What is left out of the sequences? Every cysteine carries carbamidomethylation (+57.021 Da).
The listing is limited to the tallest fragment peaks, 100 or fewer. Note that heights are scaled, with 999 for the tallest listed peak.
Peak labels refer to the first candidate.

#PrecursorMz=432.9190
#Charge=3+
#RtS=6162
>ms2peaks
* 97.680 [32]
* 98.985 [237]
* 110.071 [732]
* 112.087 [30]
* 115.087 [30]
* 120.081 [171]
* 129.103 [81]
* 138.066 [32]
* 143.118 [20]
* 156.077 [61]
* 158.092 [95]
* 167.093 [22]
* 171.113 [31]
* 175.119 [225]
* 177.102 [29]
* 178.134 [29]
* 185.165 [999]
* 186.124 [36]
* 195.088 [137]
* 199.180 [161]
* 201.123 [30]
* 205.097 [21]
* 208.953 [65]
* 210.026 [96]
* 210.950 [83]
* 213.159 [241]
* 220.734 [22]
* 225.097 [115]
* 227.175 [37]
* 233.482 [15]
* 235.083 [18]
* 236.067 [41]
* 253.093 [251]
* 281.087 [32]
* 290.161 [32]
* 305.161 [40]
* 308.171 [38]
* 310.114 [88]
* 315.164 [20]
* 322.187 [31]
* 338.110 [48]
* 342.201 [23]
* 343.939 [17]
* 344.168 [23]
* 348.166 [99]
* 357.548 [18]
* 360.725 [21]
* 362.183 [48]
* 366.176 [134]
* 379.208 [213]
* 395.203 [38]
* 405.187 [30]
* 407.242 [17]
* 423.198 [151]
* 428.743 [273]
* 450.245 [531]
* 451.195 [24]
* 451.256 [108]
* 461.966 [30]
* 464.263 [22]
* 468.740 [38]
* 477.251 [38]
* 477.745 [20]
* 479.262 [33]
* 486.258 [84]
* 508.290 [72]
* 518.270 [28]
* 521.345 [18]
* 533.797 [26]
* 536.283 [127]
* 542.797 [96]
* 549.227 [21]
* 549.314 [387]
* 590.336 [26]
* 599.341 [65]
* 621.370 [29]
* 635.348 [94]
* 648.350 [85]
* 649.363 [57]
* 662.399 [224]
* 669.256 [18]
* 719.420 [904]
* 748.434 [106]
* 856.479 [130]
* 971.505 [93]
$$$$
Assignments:
* 185.165 = a2
* 719.420 = y7
* 110.071 = Imm-H
* 450.245 = y4
* 549.314 = y5
* 428.743 = y8(2+)
* 253.093 = internal-DH
* 213.159 = b2
* 175.119 = y1
* 662.399 = y6
* 379.208 = y3
* 120.081 = Imm-F
* 199.180 = internal-LL-CO
* 423.198 = internal-LDHG
* 195.088 = internal-HG
* 366.176 = internal-LDH
* 856.479 = y8
* 225.097 = internal-DH-CO
* 748.434 = b7
* 542.797 = y10(2+)
* 158.092 = y1-NH3
* 635.348 = b6
* 971.505 = y9
* 310.114 = internal-DHG
* 486.258 = y9(2+)
* 599.341 = y11(2+)
* 362.183 = y3-NH3
* 305.161 = y2-NH3
* 308.171 = internal-HGL
* 477.251 = y9-H2O(2+)
* 227.175 = internal-LL
* 479.262 = internal-LLDH
* 322.187 = y2
* 171.113 = internal-GL
* 112.087 = Imm-R-NH3
* 177.102 = internal-GF-CO
* 533.797 = y10-H2O(2+)
* 590.336 = y11-H2O(2+)
* 342.201 = internal-LLD
* 167.093 = internal-HG-CO
* 205.097 = internal-GF
* 143.118 = internal-GL-CO
* 477.745 = y9-NH3(2+)
* 407.242 = internal-HGLV
Hits: {"VLLDHGLVAGFR": "confident"}
Modified residues: none | Formula: C60H97N17O15 | Monoisotopic mass: 1295.7350 Da | Mass error: +0.1 ppm | Bonds covered: 11 of 11 | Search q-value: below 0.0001 | Source protein: Ribosomal protein S8 (LtaPh_1808100, A0A640KDX6) | Organism: Leishmania tarentolae | Precursor neutral mass: 1295.735 Da | Residues the ladder does not order: none

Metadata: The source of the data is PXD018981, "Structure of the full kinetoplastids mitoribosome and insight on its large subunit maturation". Species listed for the study: Leishmania tarentolae and Trypanosoma cruzi cruzi. Proteolytic enzyme: trypsin. Instrument used: Q Exactive.